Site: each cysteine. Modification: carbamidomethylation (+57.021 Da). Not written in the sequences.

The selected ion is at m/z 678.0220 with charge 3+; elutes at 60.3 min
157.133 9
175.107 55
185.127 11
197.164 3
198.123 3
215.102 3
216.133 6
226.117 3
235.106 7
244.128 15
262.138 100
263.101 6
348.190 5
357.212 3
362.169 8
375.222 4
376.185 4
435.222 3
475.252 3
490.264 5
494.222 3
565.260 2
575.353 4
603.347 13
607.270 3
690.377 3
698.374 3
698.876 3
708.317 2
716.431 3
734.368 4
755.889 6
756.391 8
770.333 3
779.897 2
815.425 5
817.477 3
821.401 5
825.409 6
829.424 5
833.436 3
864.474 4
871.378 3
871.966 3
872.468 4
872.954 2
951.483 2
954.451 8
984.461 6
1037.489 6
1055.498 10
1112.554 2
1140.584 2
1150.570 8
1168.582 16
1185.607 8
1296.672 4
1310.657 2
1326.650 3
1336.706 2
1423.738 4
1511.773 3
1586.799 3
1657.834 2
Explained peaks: 175.107: y1 +K[Formyl] | 262.138: y2 +S | 375.222: y3 +L | 864.474: y7 | 185.127: b2 +IA | 348.190: b3 +Y | 435.222: b4 +S | 825.409: b7 +KDF | 954.451: b8 +E | 1055.498: b9 +T | 1168.582: b10 +L | 1296.672: b11 +K | 698.374: b12^2 +V | 755.889: b13^2 +D | 1657.834: b14 +F | 829.424: b14^2 | 244.128: y2-H2O | 357.212: y3-H2O | 1336.706: y11-H2O | 951.483: y16-NH3^2 | 1037.489: b9-H2O | 1150.570: b10-H2O | 157.133: a2 | 1140.584: a10 | 198.123: int SK-H2O | 215.102: int VD | 216.133: int SK | 235.106: int AY | 263.101: int DF | 362.169: int VDF | 376.185: int DFL | 475.252: int VDFL | 490.264: int KVDF | 494.222: int YSKD | 698.876: b12^2+i | 756.391: b13^2+i
Top candidate: IAYSKDFETLKVDFLSK[Formyl]
Probability: 85%
Alternatives: n/a
Calculated mass: 2031.0565 Da; Error: -6.0 ppm; Share of listed intensity explained: 77%; Bond coverage: 13 of 16; Protein match: Glutathione S-transferase class-mu 26 kDa isozyme (P08515); Measured neutral mass: 2031.044 Da

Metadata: The biological material was derived from Mus musculus. Sample details: material: neutrophils; treatment: fMLP; bait GST-Rac1-G15A; extract: GST-Rac1-G15A pull-down, high-pH reversed-phase fractions. Proteolytic enzyme: trypsin. Spectra were acquired by HCD fragmentation; the instrument was Orbitrap Fusion Lumos.